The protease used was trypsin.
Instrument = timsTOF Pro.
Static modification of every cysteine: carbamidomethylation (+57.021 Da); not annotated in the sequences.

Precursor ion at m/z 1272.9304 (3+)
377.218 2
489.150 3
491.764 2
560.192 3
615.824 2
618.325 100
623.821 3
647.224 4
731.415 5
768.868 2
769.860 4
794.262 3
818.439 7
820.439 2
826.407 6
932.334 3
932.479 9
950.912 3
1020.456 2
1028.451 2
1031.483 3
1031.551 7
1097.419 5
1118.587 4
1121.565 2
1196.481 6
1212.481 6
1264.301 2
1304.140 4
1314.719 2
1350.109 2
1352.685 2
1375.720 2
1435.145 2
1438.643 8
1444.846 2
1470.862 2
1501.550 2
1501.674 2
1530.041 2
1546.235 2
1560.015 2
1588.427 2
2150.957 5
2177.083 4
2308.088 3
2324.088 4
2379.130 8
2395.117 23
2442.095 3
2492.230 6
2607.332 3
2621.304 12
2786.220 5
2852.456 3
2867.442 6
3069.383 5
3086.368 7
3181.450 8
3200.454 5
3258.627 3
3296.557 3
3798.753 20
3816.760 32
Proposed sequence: GSDNDASM[Oxidation]TAFVLIAMQEASLLCEQSVNSLPGSMVK
How sure: 0.80
Competing matches: GSDNDASMTAFVLIAM[Oxidation]QEASLLCEQSVNSLPGSMVK [0.15]
Fragment matches, assuming the first:
377.218 → y3+
489.150 → b5+
560.192 → b6+
618.325 → y6+
623.821 → y12++
647.224 → b7+
731.415 → y7+
794.262 → b8+
818.439 → y8+
932.479 → y9+
1031.551 → y10+
1118.587 → y11+
1212.481 → b12+
1352.685 → y25++
1438.643 → b14+
2150.957 → b21-H2O+
2308.088 → y21+
2379.130 → y22+
2442.095 → b23+
2492.230 → y23+
2786.220 → b26+
3086.368 → b29+
3181.450 → b30-H2O+
3816.760 → precursor+